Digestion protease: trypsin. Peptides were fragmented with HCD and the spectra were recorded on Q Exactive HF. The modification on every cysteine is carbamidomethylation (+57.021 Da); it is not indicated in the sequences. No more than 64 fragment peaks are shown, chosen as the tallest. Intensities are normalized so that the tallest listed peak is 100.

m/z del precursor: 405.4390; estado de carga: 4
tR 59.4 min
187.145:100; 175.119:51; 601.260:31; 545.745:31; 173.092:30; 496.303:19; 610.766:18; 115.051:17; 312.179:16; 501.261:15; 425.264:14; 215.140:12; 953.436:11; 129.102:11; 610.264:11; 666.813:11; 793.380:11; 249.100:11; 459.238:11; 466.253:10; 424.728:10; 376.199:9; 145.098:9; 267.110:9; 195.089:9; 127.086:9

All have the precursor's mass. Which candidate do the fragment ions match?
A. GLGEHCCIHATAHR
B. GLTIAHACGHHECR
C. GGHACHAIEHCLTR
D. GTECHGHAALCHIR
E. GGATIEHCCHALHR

E. Matches among the b and y ions: 2 for A, 2 for B, 2 for C, 2 for D and 10 for E.

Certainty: 0.99
Peak labels:
int(TI-CO) 187.15
y1+ 175.12
y9-H2O++ 601.26
y8++ 545.75
int(AT) 173.09
y4+ 496.30
b2+ 115.05
y2+ 312.18
y3+ 425.26
int(TI) 215.14
y7+ 953.44
y9++ 610.26
y10++ 666.81
y6+ 793.38
int(EH-H2O) 249.10
int(AT-CO) 145.10
int(EH) 267.11